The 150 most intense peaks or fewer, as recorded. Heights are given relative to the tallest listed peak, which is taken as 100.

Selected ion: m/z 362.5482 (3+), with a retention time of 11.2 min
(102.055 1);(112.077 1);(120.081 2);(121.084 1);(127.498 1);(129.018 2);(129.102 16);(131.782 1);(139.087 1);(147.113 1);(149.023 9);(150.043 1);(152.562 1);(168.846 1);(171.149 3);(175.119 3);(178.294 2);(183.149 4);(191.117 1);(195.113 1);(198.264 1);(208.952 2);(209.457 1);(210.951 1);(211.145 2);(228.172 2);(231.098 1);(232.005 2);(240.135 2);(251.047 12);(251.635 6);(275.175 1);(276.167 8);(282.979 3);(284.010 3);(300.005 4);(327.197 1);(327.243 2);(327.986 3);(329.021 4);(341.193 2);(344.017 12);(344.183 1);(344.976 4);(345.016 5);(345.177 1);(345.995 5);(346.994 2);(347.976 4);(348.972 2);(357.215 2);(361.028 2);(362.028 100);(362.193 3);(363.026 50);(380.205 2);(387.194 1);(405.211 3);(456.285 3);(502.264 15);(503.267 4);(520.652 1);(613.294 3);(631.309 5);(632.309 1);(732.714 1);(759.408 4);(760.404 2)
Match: KVVKEPETR
Est. probability: 0.99
Modified residues: none
Molecular formula: C47H84N14O15
Monoisotopic mass: 1084.6241 Da
Precursor mass error: -1.2 ppm
Matched intensity: 20%
Bonds covered: 7 of 8
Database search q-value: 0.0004
Residues the ladder does not order: K1-V2
Explained peaks: 102.055 -> Imm-E | 175.119 -> y1 | 211.145 -> b2-NH3 | 228.172 -> b2 | 251.635 -> y4++ | 276.167 -> y2 | 327.243 -> b3 | 357.215 -> internal VKE | 380.205 -> y6++ | 387.194 -> y3-H2O | 405.211 -> y3 | 456.285 -> internal VVKE | 502.264 -> y4 | 503.267 -> y4 13C | 613.294 -> y5-H2O | 631.309 -> y5 | 632.309 -> y5 13C | 759.408 -> y6 | 760.404 -> y6 13C

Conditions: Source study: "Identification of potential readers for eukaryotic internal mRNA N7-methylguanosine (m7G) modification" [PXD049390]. Sample from Homo sapiens. Recorded for this sample: strain: HepG2; material: cell lysate; extract: biotinylated RNA probe streptavidin pull-down; fraction: gel band 05. Protease for the digest: trypsin. The instrument was Orbitrap Fusion Lumos.